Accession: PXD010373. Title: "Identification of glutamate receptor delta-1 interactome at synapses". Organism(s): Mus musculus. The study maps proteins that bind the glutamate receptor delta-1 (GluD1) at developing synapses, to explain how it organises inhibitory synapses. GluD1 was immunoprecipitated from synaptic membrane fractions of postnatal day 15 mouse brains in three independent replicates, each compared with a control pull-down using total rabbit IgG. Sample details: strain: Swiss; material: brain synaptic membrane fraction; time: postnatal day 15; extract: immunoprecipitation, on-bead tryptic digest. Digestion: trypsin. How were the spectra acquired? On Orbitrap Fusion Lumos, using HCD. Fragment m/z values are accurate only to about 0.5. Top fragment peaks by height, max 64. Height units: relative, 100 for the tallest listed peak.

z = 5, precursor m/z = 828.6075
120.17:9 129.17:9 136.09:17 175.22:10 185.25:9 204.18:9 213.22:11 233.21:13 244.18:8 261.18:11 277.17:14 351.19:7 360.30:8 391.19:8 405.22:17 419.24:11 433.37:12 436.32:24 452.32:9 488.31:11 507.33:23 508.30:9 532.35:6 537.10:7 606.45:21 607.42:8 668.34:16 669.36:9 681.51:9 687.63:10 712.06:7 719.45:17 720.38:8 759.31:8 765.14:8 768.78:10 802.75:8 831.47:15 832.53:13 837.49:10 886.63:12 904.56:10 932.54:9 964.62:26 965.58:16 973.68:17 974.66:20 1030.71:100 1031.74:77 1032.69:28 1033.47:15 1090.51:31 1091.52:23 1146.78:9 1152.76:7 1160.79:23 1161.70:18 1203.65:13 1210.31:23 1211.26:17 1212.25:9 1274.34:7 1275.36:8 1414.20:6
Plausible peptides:
* KGHITGLTGVMEFREDSSNPYVQFEILGTTYSETFGK (confidence 99%)
Mods: none
Molecular formula: C185H280N46O60S
Mass error: +0.4 ppm
Matched intensity: 47%
Bond coverage: 17 of 36
From protein: Glutamate receptor ionotropic, delta-1 (Grid1, Q61627)
Location: 371-407
Neutral mass: 4138.001 Da
Matched peaks:
- 120.17: immonium F
- 129.17: y1-H2O
- 136.09: immonium Y
- 204.18: y2
- 351.19: y3
- 419.24: b4-NH3
- 433.37: b9++
- 436.32: b4
- 452.32: y4
- 668.34: y6
- 687.63: b19+++
- 831.47: y7
- 837.49: a9
- 886.63: b16++
- 932.54: y8
- 964.62: b10
- 965.58: b10 iso1
- 973.68: b18++
- 1030.71: b19++
- 1090.51: y10
- 1091.52: y10 iso1
- 1160.79: b21++
- 1203.65: y11
- 1210.31: b22++
- 1274.34: b23++